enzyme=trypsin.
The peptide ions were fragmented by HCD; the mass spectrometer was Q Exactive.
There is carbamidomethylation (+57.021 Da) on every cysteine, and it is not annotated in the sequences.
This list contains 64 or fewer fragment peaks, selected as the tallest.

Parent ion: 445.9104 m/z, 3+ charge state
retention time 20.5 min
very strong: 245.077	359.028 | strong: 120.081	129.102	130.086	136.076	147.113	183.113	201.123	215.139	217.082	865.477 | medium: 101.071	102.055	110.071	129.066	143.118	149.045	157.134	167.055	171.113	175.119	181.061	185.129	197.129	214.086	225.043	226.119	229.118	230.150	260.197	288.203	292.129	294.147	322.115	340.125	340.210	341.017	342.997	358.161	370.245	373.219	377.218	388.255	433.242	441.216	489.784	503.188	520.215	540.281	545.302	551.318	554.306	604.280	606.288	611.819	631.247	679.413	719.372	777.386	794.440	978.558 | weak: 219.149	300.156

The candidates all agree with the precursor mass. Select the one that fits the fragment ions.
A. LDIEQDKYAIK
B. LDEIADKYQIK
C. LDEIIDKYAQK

B fits best.

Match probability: 0.99
Identified fragments: {"immonium Q": 101.071, "immonium E": 102.055, "y1-18": 129.102, "y1-17": 130.086, "immonium Y": 136.076, "y1": 147.113, "a2": 201.123, "b2": 229.118, "y2": 260.197, "internal IAD": 300.156, "y5^2": 340.210, "b3": 358.161, "y3-18": 370.245, "y3": 388.255, "y7^2": 433.242, "y8^2": 489.784, "y9-18^2": 545.302, "y4": 551.318, "y9^2": 554.306, "y10^2": 611.819, "y5": 679.413, "y6": 794.440, "y7": 865.477, "y8": 978.558}
Likely co-fragmented peptide: DSHYQVYFM[Oxidation]K, charge 3, m/z 445.20; its peaks: y2 294.147, b3 340.125, y3 441.216, b4 503.188, y4 604.280, b5 631.247